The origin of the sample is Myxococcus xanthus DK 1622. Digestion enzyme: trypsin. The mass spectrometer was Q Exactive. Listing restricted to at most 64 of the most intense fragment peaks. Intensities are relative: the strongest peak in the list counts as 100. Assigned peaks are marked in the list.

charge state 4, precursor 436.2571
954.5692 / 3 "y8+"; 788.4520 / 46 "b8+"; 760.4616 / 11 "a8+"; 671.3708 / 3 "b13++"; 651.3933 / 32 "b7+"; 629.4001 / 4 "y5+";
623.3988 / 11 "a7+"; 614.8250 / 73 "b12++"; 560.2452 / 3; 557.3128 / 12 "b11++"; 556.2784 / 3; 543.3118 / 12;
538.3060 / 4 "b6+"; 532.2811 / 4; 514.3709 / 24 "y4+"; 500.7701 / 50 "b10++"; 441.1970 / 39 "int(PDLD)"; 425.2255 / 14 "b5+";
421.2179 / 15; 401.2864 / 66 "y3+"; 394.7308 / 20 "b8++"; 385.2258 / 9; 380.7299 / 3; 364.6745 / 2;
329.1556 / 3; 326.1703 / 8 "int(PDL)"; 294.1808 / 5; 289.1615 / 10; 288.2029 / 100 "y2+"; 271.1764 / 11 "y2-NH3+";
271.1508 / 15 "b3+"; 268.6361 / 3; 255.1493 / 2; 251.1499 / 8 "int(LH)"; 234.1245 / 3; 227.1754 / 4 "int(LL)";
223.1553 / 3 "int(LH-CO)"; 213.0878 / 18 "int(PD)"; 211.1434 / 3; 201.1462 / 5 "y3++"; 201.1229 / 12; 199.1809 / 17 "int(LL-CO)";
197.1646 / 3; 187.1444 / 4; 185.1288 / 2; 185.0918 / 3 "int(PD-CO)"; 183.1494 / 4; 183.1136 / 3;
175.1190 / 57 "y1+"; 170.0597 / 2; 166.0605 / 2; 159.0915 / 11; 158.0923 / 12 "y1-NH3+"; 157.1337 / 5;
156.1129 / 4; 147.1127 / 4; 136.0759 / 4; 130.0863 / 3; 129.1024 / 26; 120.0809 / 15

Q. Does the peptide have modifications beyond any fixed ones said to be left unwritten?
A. No, nothing to report.

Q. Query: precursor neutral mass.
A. 1740.999 Da, obtained as 4 × (m/z − 1.00728).

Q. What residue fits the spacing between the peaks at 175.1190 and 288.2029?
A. Observed 113.0839, residue mass 113.0841, matched to leucine or isoleucine (L/I).

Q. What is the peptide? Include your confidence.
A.
#1 RGGPGLLHPDLDLILR [high]

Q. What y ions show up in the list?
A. y1, y2, y3, y4, y5 and y8.

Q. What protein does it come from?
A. Ribonuclease, Rne/Rng family (MXAN_5640, Q1D0P4), residues 469 to 484.

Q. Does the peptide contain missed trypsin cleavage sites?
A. Missed sites: 1, after R1.

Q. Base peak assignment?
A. You are looking at y2+ at m/z 288.2029, which corresponds to the last 2 residues (LR), charge 1+.